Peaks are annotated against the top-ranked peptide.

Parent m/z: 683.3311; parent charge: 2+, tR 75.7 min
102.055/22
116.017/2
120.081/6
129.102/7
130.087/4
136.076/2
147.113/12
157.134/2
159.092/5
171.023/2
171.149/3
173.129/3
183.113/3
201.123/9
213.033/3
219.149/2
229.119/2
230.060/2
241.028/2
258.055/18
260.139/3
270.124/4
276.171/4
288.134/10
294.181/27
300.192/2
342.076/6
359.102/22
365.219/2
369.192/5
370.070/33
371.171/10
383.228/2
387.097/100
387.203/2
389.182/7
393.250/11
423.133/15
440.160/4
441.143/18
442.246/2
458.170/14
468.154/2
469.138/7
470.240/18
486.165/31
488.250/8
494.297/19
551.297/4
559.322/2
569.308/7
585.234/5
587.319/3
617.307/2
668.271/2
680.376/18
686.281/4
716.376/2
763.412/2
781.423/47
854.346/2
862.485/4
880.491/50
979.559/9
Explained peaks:
387.10 b3
880.49 y7
781.42 y6
370.07 b3-NH3
486.17 b4
294.18 y2
359.10 a3
102.06 Imm-E
494.30 y4
258.06 b2
680.38 y5
458.17 a4
147.11 y1
393.25 y3
288.13 internal TW
371.17 internal TWT-H2O
979.56 y8
201.12 internal VT
488.25 internal VTWT
389.18 internal TWT
129.10 y1-H2O
469.14 b4-NH3
120.08 Imm-F
369.19 internal VTW-H2O
585.23 b5
159.09 Imm-W
130.09 y1-NH3
270.12 internal TW-H2O
276.17 y2-H2O
862.49 y7-H2O
686.28 b6
260.14 internal TW-CO
183.11 internal VT-H2O
173.13 internal VT-CO
241.03 b2-NH3
229.12 internal EV
668.27 b6-H2O
854.35 b7-H2O
230.06 a2
387.20 internal VTW
763.41 y6-H2O
468.15 b4-H2O
300.19 internal VVT
Candidates, best first:
- C[Carbamidomethyl]N[Ammonia-loss]EVVTWTVFK | leaning
Measured neutral mass: 1364.648 Da

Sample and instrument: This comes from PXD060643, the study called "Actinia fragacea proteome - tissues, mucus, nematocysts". Derived from Actinia fragacea. The sample: extract: SDT buffer protein extract, trypsin digest. Cleavage enzyme: trypsin. Measured on Q Exactive HF (HCD).